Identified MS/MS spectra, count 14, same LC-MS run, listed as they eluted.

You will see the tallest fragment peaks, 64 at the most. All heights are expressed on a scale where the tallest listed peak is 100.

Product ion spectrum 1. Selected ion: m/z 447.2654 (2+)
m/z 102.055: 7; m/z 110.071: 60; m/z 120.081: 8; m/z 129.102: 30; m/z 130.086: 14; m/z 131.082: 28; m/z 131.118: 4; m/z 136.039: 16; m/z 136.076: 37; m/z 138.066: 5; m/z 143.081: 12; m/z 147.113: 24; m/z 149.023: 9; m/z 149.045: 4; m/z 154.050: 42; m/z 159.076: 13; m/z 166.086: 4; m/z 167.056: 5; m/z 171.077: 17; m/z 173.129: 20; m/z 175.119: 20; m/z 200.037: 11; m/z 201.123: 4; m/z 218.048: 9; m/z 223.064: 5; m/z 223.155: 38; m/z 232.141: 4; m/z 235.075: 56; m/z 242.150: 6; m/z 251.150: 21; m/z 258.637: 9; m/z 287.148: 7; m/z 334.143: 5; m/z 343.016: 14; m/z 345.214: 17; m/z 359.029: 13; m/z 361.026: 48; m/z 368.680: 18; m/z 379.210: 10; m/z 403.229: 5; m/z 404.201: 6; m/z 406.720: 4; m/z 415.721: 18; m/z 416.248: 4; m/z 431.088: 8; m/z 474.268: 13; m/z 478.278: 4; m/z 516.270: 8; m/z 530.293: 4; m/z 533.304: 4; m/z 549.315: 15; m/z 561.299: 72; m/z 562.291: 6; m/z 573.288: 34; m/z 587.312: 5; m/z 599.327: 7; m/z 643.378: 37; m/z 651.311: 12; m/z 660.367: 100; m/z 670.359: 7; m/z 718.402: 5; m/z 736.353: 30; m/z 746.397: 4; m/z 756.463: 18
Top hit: HILNAPTK
Match confidence: 0.99
Modifications: none | Calculated monoisotopic mass: 892.5131 Da | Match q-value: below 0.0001
Annotation: immonium H 110.071; y1-H2O 129.102; y1-NH3 130.086; y1 147.113; a2 223.155; b2 251.150; y3 345.214; y4 416.248; b4 478.278; y5 530.293; b5 549.315; y6 643.378; y7 756.463
Likely also present: SM(ox)VSAVER [z=2] - y1 175.119; b2 235.075; b3 334.143; y3 403.229; y4 474.268; y5 561.299; y6 660.367

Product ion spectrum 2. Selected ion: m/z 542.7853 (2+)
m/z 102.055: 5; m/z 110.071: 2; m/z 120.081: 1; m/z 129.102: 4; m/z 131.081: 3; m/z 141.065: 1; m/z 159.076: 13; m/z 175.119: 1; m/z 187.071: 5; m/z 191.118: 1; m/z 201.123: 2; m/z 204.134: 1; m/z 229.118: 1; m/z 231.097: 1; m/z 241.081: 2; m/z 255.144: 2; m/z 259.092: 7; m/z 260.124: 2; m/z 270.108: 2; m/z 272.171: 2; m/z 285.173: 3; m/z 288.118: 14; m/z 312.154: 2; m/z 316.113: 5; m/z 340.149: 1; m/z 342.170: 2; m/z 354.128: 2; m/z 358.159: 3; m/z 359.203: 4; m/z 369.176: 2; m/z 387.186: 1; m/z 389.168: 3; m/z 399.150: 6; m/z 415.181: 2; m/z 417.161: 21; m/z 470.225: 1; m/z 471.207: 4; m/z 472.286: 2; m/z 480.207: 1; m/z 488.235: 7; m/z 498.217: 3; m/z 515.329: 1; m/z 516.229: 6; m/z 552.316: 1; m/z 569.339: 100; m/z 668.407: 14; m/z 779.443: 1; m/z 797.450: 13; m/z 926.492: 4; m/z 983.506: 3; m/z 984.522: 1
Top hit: TGEEVPISPR
Match confidence: 0.99
Modifications: none | Calculated monoisotopic mass: 1083.5560 Da | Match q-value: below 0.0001
Annotation: immonium E 102.055; a2 131.081; b2-H2O 141.065; b2 159.076; y1 175.119; int. GE 187.071; int. IS 201.123; int. EV 229.118; int. EE-CO 231.097; int. EE-H2O 241.081; y2-NH3 255.144; int. EE 259.092; a3 260.124; b3-H2O 270.108; y2 272.171; y5++ 285.173; b3 288.118; int. GEE 316.113; int. EEV-H2O 340.149; int. EEV 358.159; y3 359.203; a4 389.168; b4-H2O 399.150; int. GEEV 415.181; b4 417.161; y4 472.286; a5 488.235; b5-H2O 498.217; b5 516.229; y5-NH3 552.316; y5 569.339; y6 668.407; y7-H2O 779.443; y7 797.450; y8 926.492; y9 983.506

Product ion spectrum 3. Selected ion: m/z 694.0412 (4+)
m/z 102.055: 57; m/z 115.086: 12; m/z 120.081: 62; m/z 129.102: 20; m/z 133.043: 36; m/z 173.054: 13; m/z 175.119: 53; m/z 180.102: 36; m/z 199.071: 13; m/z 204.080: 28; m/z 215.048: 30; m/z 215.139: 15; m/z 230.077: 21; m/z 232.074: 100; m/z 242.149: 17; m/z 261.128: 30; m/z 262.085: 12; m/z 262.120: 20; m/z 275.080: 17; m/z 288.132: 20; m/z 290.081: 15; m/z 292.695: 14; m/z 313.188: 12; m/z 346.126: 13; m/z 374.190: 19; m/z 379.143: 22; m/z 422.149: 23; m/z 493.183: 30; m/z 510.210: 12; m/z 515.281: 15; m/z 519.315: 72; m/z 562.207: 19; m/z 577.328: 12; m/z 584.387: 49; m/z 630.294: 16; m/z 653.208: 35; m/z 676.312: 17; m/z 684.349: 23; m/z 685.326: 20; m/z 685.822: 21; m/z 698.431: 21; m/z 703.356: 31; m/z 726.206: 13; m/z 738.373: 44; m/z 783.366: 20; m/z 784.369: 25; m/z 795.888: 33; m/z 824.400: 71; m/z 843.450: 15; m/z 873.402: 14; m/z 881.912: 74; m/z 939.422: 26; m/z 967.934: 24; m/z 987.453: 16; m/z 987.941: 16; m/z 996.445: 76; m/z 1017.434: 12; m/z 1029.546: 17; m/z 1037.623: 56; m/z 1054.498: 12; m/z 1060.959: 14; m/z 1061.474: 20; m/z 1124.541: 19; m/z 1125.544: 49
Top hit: AC(cam)FNC(cam)EGGDDGDC(cam)YDPNKNPALKR
Match confidence: 0.99
Modifications: carbamidomethylation on C2, carbamidomethylation on C5 and carbamidomethylation on C13 | Calculated monoisotopic mass: 2772.1326 Da | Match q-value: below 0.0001 | Protein match: Vitamin B12-dependent ribonucleotide reductase (ELI03_07760, A0A4V6MQ81) | Taxon: Rhizobium leguminosarum
Annotation: immonium E 102.055; immonium F 120.081; immonium C(cam) 133.043; int. GD 173.054; y1 175.119; a2 204.080; int. GGD 230.077; b2 232.074; int. C(cam)E-CO 262.085; int. FN 262.120; int. NC(cam) 275.080; int. C(cam)E 290.081; y5++ 292.695; b3 379.143; int. C(cam)FN 422.149; b4 493.183; y9++ 519.315; y5 584.387; b5 653.208; y6 698.431; y12++ 738.373; y13++ 795.888; y14++ 824.400; y15-NH3++ 873.402; y15++ 881.912; y16++ 939.422; y17++ 967.934; y18-NH3++ 987.941; y18++ 996.445; y9 1037.623; y19++ 1060.959

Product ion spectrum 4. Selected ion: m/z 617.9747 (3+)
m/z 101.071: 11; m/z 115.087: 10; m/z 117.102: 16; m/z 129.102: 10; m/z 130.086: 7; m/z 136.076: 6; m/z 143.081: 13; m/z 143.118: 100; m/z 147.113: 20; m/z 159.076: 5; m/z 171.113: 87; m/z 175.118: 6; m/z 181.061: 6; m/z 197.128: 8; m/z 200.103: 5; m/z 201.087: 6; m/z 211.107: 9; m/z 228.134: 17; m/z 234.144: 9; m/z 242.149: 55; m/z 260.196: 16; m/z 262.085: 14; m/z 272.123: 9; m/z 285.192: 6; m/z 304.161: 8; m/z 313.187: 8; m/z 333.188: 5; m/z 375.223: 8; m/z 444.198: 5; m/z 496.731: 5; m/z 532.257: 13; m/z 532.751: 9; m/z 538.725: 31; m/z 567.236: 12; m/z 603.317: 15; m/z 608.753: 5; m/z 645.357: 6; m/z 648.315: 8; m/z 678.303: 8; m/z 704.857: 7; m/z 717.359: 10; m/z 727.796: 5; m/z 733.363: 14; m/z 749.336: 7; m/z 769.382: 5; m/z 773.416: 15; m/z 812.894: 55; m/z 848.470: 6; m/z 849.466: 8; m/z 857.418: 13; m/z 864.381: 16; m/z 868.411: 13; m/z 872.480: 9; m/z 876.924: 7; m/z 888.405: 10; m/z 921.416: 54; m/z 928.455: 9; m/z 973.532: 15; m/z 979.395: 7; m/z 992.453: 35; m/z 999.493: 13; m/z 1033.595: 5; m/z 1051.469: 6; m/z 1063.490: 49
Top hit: VQSELEALRGQYDESK
Match confidence: 0.90
Modifications: none | Calculated monoisotopic mass: 1850.9010 Da | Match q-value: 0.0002
Annotation: immonium Q 101.071; y1-H2O 129.102; y1-NH3 130.086; immonium Y 136.076; y1 147.113; b2-NH3 211.107; b2 228.134; y2 234.144; y11++ 648.315; y12++ 704.857; y13++ 769.382; y14++ 812.894; y15-NH3++ 868.411; y15++ 876.924
Likely also present: AVAAGM(ox)NPMDLK [z=2] - b2 171.113; b3 242.149; y2 260.196; b4 313.187; y3 375.223; y5 603.317; y6 717.359; y8 921.416; y9 992.453; y10 1063.490

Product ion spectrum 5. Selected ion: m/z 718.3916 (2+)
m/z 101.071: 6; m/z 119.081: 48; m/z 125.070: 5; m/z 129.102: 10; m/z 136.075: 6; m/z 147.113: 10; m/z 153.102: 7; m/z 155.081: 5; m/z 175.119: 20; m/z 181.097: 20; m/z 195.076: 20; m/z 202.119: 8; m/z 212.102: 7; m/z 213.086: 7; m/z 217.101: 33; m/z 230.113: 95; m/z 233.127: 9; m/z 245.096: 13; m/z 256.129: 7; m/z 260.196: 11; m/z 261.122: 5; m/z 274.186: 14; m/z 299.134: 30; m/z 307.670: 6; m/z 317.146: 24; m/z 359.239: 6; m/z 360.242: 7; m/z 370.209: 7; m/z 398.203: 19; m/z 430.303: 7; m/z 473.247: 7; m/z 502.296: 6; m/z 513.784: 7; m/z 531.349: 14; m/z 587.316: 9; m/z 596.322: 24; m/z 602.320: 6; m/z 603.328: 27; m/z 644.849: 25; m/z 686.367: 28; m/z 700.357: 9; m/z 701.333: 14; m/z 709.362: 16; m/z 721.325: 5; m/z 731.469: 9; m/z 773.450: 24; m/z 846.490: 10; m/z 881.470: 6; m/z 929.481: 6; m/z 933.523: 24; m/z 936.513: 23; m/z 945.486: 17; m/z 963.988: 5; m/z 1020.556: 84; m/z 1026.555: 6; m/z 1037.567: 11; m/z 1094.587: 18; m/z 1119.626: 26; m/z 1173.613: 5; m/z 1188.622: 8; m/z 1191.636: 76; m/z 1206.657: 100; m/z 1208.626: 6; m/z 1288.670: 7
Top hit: TQSVSSDTVTGILK
Match confidence: 0.90
Modifications: none | Calculated monoisotopic mass: 1434.7566 Da | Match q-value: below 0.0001
Annotation: immonium Q 101.071; y1-H2O 129.102; y1 147.113; a2 202.119; b2-H2O 212.102; b2-NH3 213.086; b2 230.113; y2 260.196; b3-H2O 299.134; b3 317.146; b4-H2O 398.203; y4 430.303; y5 531.349; y7 731.469; y8 846.490; y9 933.523; y10 1020.556; y11 1119.626; y12 1206.657
Likely also present: M(ox)PPGTYGTIVEVR [z=2] - y1 175.119; b2 245.096; y2 274.186; y4 502.296; y7 773.450; y8 936.513; y9 1037.567; y10 1094.587; y11 1191.636

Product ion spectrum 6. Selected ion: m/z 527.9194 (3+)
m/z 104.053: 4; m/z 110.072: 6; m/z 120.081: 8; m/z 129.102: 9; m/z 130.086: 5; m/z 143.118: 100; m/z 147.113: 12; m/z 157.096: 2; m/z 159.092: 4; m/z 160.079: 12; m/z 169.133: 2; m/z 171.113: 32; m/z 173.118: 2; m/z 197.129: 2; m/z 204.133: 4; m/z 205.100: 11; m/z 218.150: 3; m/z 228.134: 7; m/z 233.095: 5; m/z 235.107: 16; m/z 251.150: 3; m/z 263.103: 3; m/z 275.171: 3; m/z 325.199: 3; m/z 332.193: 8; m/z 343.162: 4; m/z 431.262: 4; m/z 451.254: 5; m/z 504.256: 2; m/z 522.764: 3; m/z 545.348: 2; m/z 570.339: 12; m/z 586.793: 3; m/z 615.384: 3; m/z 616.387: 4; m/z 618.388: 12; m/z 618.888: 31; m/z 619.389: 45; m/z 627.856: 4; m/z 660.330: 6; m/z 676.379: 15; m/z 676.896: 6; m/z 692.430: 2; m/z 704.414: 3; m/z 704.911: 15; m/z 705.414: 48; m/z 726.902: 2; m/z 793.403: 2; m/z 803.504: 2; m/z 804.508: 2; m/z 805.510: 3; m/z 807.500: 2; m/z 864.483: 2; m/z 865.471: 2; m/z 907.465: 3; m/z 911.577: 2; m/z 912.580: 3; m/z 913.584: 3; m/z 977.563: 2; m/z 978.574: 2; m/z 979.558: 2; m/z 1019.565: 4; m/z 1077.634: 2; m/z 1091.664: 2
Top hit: DFFGAHGFDRLDGK
Match confidence: 0.90
Modifications: none | Calculated monoisotopic mass: 1580.7372 Da | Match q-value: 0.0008
Annotation: immonium H 110.072; immonium F 120.081; y1-H2O 129.102; y1-NH3 130.086; y1 147.113; y2 204.133; a2 235.107; b2 263.103; y9++ 522.764; y5-H2O 570.339; y11++ 586.793; y12++ 660.330; y8 907.465

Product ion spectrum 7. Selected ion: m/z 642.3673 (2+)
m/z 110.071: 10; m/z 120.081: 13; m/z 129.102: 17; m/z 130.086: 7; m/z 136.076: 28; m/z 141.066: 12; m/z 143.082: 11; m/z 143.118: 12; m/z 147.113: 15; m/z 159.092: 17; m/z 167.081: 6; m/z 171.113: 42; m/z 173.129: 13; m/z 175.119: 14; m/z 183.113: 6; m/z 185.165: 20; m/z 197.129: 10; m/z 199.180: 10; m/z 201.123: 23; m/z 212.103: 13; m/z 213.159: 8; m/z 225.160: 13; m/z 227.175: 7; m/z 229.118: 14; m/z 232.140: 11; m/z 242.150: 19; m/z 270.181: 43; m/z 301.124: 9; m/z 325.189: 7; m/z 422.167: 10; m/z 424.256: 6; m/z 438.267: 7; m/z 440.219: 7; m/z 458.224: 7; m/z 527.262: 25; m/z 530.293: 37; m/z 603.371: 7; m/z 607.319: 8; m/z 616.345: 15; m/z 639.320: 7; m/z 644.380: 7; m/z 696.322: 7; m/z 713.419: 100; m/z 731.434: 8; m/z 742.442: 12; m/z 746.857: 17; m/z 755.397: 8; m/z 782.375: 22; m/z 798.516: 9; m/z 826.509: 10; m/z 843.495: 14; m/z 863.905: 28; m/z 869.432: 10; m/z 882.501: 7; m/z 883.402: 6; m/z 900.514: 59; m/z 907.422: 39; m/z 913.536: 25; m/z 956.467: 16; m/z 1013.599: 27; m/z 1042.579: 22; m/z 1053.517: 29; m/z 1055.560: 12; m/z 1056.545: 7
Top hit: AAVESIPGLAVEK
Match confidence: 0.99
Modifications: none | Calculated monoisotopic mass: 1282.7133 Da | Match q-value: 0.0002
Annotation: y1-H2O 129.102; y1-NH3 130.086; b2 143.082; y1 147.113; b3 242.150; b5 458.224; y7 713.419; y8 826.509; y9 913.536; y10 1042.579
Likely also present: VAVIGTVLPSQAK [z=2] - b2 171.113; b3 270.181; y5 530.293; y7 742.442; y8 843.495; y9 900.514; y10 1013.599

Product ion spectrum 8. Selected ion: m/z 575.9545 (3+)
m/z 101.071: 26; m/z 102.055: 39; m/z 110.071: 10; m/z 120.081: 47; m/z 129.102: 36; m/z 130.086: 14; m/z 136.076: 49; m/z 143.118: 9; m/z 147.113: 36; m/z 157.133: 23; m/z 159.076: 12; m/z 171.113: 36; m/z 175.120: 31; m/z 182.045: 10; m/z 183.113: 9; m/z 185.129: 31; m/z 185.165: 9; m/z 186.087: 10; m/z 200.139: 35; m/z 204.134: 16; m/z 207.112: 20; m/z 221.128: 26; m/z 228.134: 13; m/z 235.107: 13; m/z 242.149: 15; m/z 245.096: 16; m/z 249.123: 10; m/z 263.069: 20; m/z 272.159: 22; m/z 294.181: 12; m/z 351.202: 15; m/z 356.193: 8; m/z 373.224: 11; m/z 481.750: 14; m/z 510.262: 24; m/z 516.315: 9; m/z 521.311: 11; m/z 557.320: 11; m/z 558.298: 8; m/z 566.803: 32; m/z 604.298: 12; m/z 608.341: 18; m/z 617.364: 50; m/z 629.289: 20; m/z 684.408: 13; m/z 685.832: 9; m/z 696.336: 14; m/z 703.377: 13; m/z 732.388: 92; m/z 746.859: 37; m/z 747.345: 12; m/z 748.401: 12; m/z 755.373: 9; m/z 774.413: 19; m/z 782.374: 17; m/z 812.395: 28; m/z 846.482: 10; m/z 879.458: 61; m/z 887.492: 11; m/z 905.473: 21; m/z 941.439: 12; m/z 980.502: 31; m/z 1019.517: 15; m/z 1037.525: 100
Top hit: IALQGTEAEGM(ox)SNLFK picked at isotope +1
Match confidence: 0.90
Modifications: oxidation on M11 | Calculated monoisotopic mass: 1723.8451 Da
Annotation: immonium Q 101.071; immonium E 102.055; immonium F 120.081; y1-H2O 129.102; y1-NH3 130.086; y1 147.113; a2 157.133; b2 185.129; y3++ 204.134; y2 294.181; y4 521.311; y5 608.341; y7-CH4SO 748.401; y6 755.373; y7 812.395; y8 941.439
Likely also present: IGTFDTELVR [z=2] - b2 171.113; y1 175.120; b3 272.159; y4 516.315; y5 617.364; y6 732.388; y7 879.458; y8 980.502; y9 1037.525

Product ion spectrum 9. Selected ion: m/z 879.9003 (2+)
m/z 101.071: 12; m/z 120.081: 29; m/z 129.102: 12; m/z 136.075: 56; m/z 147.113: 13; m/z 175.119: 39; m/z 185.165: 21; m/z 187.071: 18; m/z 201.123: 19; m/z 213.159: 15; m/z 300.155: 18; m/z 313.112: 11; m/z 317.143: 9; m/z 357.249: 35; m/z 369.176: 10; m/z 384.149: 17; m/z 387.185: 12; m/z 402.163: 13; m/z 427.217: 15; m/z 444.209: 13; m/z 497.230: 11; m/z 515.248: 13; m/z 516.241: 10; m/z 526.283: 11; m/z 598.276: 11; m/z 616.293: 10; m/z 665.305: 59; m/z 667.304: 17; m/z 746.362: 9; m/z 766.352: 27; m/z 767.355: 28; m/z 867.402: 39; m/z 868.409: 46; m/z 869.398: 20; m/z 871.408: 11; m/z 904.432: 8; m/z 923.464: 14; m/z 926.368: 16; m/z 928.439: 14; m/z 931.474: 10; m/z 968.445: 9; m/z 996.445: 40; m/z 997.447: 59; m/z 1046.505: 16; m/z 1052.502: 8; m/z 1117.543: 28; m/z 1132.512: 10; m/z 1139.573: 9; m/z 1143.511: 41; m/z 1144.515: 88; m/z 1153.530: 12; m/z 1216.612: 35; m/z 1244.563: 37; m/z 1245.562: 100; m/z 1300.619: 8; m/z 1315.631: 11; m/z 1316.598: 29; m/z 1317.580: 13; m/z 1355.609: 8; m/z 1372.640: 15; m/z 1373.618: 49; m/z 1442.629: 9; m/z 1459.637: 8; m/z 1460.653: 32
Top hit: ADLSGATFETTPMFDR
Match confidence: 0.99
Modifications: none | Calculated monoisotopic mass: 1757.7931 Da | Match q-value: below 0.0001
Annotation: immonium F 120.081; y1 175.119; b2 187.071; b3 300.155; int. SGAT 317.143; b4-H2O 369.176; b4 387.185; b5 444.209; b6-H2O 497.230; b6 515.248; b7-H2O 598.276; b7 616.293; y5 665.305; y6 766.352; y7 867.402; y8 996.445; y9 1143.511; y10 1244.563; y12-NH3 1355.609; y13-NH3 1442.629; y13 1459.637

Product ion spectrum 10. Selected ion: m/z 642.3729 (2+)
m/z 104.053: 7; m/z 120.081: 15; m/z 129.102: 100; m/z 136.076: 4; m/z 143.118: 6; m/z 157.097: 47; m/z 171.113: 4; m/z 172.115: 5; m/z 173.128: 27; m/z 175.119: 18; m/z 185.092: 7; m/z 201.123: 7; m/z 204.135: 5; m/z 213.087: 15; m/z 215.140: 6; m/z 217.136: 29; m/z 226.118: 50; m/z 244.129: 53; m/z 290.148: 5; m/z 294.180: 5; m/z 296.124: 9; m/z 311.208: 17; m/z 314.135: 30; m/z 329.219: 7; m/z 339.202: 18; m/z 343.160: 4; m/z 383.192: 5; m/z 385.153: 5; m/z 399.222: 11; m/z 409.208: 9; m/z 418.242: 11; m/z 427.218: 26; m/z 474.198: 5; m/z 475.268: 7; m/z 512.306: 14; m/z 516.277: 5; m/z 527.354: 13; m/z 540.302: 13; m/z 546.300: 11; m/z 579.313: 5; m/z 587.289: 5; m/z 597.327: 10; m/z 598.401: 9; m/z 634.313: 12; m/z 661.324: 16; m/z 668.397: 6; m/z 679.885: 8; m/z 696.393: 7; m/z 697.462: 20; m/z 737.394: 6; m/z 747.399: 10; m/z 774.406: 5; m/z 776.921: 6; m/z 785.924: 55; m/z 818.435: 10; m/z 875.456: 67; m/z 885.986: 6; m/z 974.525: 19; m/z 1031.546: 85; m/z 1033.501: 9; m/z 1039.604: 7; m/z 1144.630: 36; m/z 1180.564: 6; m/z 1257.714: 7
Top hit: MIDNIVAPLIGK
Match confidence: 0.90
Modifications: none | Calculated monoisotopic mass: 1282.7319 Da | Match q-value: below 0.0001
Annotation: immonium M 104.053; y1-H2O 129.102; y2 204.135; a2 217.136; b4 474.198; y5 527.354; b5 587.289; y6 598.401; y7 697.462; y10 1039.604
Likely also present: GVSLPDTLLGVGALTDKDR [z=3] - b2 157.097; y1 175.119; b3 244.129; y2 290.148; y3 418.242; y5 634.313; y6 747.399; y7 818.435; y8 875.456; y9 974.525; y10 1031.546; y11 1144.630; y12 1257.714

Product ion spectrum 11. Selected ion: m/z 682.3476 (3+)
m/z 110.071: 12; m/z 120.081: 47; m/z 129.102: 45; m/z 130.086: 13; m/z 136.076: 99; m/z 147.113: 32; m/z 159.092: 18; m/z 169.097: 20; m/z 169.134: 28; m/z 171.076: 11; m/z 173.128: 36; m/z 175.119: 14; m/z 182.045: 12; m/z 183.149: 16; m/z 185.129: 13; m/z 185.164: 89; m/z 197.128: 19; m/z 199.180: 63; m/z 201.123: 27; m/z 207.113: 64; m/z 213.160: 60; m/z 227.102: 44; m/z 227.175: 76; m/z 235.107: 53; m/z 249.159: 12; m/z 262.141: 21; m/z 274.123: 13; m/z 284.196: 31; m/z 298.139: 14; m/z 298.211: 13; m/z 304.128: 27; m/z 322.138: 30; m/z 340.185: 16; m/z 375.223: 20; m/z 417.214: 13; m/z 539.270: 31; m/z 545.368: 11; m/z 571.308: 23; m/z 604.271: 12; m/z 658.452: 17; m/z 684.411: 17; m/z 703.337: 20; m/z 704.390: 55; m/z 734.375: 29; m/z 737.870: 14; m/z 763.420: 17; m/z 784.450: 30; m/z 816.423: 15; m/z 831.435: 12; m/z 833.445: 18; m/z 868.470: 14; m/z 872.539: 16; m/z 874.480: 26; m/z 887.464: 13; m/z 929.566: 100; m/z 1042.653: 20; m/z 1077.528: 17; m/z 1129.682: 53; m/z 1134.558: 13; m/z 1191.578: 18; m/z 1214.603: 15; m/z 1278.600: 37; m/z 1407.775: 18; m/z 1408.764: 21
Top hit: VLAATDPVSGGPM(ox)VDMILDK
Match confidence: 0.99
Modifications: oxidation on M13 | Calculated monoisotopic mass: 2044.0221 Da | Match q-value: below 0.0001
Annotation: y1-H2O 129.102; y1-NH3 130.086; y1 147.113; a2 185.164; b2 213.160; y2 262.141; b3 284.196; y3 375.223; y9++ 539.270; b6 571.308; y6 734.375; y14++ 737.870; y7-NH3 816.423; y7 833.445; y9 1077.528; y10 1134.558; y11 1191.578; y12-CH4SO 1214.603; y12 1278.600
Likely also present: YASIGDVIVVSIK [z=2] - b2 235.107; b3 322.138; y5 545.368; y6 658.452; y8 872.539; y9 929.566; y10 1042.653; y11 1129.682

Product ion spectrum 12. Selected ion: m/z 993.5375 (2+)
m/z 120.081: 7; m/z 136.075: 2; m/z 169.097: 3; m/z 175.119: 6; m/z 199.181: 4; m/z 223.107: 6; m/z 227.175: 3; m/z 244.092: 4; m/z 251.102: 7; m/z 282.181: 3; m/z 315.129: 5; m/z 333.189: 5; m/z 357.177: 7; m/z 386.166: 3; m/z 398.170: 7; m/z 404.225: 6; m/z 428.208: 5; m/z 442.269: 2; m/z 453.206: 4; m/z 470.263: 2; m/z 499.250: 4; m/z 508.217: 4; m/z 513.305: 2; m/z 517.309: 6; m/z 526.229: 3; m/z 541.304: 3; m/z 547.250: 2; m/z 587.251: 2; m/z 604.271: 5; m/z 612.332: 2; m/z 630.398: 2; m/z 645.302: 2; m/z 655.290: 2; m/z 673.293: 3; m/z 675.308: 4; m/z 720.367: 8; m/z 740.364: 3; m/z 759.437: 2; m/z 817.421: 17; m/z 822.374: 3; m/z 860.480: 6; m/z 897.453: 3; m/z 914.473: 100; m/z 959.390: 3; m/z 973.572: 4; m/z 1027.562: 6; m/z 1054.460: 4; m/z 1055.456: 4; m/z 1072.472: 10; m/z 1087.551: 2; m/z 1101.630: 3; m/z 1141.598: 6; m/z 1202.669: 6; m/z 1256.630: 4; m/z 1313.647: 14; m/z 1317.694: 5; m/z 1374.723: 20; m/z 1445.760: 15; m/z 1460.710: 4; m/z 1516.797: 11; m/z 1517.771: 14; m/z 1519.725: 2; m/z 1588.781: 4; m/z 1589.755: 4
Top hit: ILDGAAAGDTQLTEILAGTR
Match confidence: 0.90
Modifications: none | Calculated monoisotopic mass: 1985.0429 Da | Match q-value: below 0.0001 | Protein match: Non-ribosomal peptide synthetase involved in vicibactin siderophore synthesis (vbsS, Q1M4E5) | Taxon: Rhizobium johnstonii
Annotation: y1 175.119; a2 199.181; b2 227.175; int. DGA 244.092; int. DGAA 315.129; y3 333.189; int. LDGA 357.177; y4 404.225; a5 442.269; b5 470.263; a6 513.305; y5 517.309; b6 541.304; b7 612.332; y6 630.398; y7 759.437; y8 860.480; y9 973.572; y10 1101.630; y11 1202.669; y12 1317.694; y13 1374.723; y14 1445.760; y15 1516.797
Likely also present: SYFAGFGDNLPPPGLYDR [z=2] - b2 251.102; b3 398.170; y3 453.206; b5 526.229; y6 720.367; y7 817.421; y8 914.473; b9 959.390; y9 1027.562; b10 1072.472; y10 1141.598; y11 1256.630; y12 1313.647; y13 1460.710; y15 1588.781

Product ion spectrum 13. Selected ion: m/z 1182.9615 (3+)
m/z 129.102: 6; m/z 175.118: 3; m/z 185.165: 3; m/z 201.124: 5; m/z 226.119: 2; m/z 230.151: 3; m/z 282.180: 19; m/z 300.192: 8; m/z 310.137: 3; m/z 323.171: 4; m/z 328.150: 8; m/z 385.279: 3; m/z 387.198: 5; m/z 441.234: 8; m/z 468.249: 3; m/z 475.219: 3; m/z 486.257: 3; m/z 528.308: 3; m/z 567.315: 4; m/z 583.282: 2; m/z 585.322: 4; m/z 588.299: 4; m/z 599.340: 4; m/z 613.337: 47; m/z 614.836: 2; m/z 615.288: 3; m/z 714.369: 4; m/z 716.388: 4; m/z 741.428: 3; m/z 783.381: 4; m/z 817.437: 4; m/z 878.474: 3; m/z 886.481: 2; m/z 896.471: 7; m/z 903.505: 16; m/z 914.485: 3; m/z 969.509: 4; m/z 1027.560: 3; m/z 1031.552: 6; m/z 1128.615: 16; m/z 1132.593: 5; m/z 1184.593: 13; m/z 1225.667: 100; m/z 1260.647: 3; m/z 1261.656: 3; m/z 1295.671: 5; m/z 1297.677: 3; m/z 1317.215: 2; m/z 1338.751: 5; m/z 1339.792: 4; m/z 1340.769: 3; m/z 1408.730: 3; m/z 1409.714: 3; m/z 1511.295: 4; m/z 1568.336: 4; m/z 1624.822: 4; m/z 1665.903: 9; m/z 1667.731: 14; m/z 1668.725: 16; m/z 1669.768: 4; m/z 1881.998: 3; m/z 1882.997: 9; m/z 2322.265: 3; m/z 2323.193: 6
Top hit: ISVIDGETVLYSEVTKFPTEIPPGAPGTQVVFR
Match confidence: 0.90
Modifications: none | Calculated monoisotopic mass: 3545.8658 Da | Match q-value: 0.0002
Annotation: y1 175.118; b2 201.124; int. PGA 226.119; int. TK 230.151; b3-H2O 282.180; b3 300.192; int. PTE-H2O 310.137; int. PPGA 323.171; int. PTE 328.150; int. PTEI 441.234; int. FPTE 475.219; b5 528.308; b6-H2O 567.315; b6 585.322; y12++ 613.337; b7 714.369; y8-NH3 886.481; b9-H2O 896.471; y8 903.505; b9 914.485; b10 1027.560; y10 1031.552; y11 1128.615; y12 1225.667; y23++ 1260.647; y24++ 1317.215; y13 1338.751; y26-NH3++ 1408.730; y16 1665.903; b17 1881.998

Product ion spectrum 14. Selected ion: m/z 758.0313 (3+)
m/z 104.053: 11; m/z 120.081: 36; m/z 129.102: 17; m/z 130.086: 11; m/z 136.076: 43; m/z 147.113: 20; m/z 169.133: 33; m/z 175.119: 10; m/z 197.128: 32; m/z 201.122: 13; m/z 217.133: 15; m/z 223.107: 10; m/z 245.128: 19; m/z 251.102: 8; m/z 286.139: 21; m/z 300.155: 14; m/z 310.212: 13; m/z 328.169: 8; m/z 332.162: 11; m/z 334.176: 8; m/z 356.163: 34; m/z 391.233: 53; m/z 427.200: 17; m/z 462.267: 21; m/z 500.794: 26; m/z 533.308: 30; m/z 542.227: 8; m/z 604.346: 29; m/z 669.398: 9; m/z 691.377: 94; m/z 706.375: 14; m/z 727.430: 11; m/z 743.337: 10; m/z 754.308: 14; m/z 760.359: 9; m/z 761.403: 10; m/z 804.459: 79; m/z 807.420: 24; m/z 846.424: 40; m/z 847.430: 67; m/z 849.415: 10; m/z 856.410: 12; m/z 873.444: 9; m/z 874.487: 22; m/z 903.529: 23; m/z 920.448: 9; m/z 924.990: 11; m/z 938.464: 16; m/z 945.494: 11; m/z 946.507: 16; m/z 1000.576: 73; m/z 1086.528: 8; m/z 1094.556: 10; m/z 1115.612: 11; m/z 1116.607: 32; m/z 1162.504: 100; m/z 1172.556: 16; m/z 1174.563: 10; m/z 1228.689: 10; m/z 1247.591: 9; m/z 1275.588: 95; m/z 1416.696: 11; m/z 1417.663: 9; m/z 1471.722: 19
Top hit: QGADEELIPFSFMTDTITTR
Match confidence: 0.90
Modifications: none | Calculated monoisotopic mass: 2271.0729 Da | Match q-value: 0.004
Annotation: immonium M 104.053; immonium F 120.081; y1 175.119; y6 706.375; y7 807.420; b8 856.410; y8-H2O 920.448; y8 938.464; y10 1172.556; y12 1416.696

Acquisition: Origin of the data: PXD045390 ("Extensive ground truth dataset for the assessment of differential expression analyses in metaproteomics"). Protease used: trypsin. Spectra were acquired by HCD fragmentation; the instrument was Orbitrap Exploris 480.